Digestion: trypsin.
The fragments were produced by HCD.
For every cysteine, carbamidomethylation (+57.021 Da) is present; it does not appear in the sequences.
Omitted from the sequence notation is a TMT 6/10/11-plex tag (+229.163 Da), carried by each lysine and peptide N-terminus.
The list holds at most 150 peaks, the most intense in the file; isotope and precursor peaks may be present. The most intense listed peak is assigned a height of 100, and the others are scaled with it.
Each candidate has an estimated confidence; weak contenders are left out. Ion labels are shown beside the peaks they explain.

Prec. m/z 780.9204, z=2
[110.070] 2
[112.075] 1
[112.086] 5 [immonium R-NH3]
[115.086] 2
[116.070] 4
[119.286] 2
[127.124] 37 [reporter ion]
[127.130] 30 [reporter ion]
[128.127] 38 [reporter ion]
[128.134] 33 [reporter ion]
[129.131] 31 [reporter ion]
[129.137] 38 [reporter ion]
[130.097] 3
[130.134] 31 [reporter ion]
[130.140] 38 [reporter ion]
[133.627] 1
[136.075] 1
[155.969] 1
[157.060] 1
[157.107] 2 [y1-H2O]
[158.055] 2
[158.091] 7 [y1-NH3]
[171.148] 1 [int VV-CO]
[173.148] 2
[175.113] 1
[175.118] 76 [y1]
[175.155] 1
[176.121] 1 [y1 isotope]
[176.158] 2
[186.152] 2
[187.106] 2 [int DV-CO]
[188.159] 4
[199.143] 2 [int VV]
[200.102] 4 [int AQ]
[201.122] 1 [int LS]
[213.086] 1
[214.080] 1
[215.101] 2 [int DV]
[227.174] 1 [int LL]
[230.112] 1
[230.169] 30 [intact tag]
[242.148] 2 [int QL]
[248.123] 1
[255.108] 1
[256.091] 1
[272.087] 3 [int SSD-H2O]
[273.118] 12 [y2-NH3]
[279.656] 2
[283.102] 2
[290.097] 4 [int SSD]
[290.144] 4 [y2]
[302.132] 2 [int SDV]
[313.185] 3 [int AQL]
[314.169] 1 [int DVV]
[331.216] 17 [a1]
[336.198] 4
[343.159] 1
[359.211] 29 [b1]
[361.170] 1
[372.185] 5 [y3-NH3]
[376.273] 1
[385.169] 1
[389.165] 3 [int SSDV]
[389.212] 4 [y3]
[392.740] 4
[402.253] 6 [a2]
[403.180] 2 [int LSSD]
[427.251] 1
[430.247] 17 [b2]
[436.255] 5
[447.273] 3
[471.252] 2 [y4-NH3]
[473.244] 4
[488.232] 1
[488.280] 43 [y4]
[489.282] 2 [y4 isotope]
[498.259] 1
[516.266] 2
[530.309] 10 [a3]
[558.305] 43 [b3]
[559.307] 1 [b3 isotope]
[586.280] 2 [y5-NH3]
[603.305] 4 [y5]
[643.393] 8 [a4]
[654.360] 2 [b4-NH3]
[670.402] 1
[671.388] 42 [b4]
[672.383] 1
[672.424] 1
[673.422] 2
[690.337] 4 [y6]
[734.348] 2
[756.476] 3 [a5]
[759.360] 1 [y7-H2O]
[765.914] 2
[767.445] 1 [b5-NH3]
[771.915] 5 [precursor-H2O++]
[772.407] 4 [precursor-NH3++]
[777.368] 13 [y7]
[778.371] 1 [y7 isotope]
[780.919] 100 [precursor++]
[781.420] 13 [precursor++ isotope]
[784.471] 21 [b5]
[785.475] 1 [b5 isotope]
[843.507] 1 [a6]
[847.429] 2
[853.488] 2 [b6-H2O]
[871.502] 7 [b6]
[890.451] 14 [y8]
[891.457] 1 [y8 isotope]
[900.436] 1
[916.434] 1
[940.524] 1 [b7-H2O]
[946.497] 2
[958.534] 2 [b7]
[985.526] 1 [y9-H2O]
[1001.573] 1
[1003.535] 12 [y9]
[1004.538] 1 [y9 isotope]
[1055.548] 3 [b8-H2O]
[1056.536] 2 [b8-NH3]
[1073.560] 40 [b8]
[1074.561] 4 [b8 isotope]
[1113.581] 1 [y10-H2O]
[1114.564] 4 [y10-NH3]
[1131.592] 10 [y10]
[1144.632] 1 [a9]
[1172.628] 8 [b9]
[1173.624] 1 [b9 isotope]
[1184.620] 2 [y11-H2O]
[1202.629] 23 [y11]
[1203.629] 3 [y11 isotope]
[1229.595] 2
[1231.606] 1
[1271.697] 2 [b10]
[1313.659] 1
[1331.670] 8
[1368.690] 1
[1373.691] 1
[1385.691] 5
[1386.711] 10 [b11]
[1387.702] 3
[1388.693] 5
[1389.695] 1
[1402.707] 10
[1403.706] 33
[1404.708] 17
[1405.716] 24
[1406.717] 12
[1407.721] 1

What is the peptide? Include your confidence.
EAQLLSSDVVDR
Confidence in the match: 0.99